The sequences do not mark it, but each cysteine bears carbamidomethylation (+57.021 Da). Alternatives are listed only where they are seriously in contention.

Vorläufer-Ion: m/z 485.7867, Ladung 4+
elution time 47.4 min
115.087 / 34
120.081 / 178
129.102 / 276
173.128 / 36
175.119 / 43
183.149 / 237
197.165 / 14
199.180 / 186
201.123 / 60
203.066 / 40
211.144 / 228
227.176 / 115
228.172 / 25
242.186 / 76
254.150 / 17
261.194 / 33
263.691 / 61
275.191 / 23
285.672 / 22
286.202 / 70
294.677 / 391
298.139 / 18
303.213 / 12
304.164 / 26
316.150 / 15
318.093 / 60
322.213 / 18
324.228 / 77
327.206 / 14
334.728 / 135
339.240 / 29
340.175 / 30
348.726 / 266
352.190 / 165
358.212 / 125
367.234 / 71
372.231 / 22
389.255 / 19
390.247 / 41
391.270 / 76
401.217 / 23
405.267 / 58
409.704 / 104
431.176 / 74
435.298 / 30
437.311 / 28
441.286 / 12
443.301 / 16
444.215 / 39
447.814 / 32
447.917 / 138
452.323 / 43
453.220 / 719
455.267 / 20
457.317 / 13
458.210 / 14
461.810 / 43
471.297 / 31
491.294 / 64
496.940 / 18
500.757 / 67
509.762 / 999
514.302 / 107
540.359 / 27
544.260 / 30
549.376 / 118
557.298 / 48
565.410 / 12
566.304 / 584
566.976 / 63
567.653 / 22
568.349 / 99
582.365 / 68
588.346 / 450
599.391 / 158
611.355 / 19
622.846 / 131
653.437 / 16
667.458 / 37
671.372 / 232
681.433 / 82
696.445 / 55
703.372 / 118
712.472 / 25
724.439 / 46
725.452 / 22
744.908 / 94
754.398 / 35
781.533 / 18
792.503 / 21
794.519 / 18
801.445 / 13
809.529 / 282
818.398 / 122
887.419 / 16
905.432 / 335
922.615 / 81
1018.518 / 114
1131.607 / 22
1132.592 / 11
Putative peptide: LKPIFPLILSDDPTSKR
Confidence: 99%
Modified residues: none; Monoisotopic mass: 1939.1142 Da; Error: +1.8 ppm; Matched intensity: 83%; Cleavages seen: 15 of 16; Observed mass: 1939.118 Da
Annotated peaks: 120.081 imm F, 173.128 internal LS-CO, 175.119 y1, 183.149 internal PI-CO, 199.180 internal LI-CO, 201.123 internal LS, 203.066 internal SD, 211.144 internal PI, 227.176 internal LI, 242.186 b2, 285.672 y5-H2O++, 294.677 y5++, 298.139 internal LSD-H2O, 303.213 y2, 316.150 internal LSD, 318.093 internal SDD, 322.213 b3-NH3, 324.228 internal PLI, 339.240 b3, 340.175 y9+++, 348.726 b6++, 352.190 y6++, 358.212 internal PIF, 372.231 y3-H2O, 390.247 y3, 405.267 b7++, 409.704 y7++, 431.176 internal LSDD, 435.298 b4-NH3, 437.311 internal PLIL, 444.215 y8-H2O++, 447.917 y12+++, 452.323 b4, 453.220 y8++, 455.267 internal PIFP, 461.810 b8++, 471.297 internal IFPL, 491.294 y4, 496.940 y13+++, 500.757 y9-H2O++, 509.762 y9++, 557.298 y10-H2O++, 566.304 y10++, 568.349 internal PIFPL, 582.365 b5-NH3, 588.346 y5, 599.391 b5, 622.846 y11++, 671.372 y12++, 681.433 internal PIFPLI, 696.445 b6, 703.372 y6, 744.908 y13++, 781.533 a7, 792.503 b7-NH3, 801.445 y14++, 809.529 b7, 818.398 y7, 887.419 y8-H2O, 905.432 y8, 922.615 b8, 1018.518 y9, 1131.607 y10

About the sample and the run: Conditions of this sample: run type: standard. MS2 fragmentation method: HCD. Origin: chemical peptide synthesis.